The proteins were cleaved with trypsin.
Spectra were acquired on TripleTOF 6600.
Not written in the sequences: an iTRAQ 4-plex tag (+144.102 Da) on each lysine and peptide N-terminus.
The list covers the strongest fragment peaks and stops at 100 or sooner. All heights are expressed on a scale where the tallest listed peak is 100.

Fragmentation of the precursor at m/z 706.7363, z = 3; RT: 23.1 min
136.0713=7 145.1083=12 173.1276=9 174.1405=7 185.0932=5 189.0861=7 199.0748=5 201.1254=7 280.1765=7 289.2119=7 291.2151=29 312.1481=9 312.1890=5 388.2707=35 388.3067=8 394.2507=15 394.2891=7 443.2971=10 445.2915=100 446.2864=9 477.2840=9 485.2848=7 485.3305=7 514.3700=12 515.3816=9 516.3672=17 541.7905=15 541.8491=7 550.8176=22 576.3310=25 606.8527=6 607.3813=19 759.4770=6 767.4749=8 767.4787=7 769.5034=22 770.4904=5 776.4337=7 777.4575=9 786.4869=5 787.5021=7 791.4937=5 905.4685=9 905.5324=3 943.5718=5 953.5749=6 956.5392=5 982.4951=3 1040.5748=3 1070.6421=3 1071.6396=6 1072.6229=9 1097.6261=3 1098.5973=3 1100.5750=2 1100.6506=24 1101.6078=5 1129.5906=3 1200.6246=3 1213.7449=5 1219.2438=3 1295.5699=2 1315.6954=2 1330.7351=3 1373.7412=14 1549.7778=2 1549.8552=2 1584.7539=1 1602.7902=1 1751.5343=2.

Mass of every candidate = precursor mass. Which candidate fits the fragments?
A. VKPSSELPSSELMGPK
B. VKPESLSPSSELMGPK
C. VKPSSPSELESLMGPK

Candidate C.

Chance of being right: 0.99
Fragment assignments: intact tag = 145.11 | internal SL-CO = 173.13 | internal PS = 185.09 | internal SL = 201.13 | y_1 = 291.22 | y_2 = 388.27 | b_5^2+ = 394.25 | y_3 = 445.29 | b_7-H2O^2+ = 477.28 | b_2 = 516.37 | b_8-H2O^2+ = 541.79 | b_8^2+ = 550.82 | y_4 = 576.33 | b_5-H2O = 769.50 | b_5-NH3 = 770.49 | y_6 = 776.43 | b_5 = 787.50 | y_7 = 905.47 | b_7-H2O = 953.57 | a_8 = 1072.62 | b_8 = 1100.65 | y_9-H2O = 1129.59 | b_9 = 1213.74 | y_14-H2O = 1584.75 | y_14 = 1602.79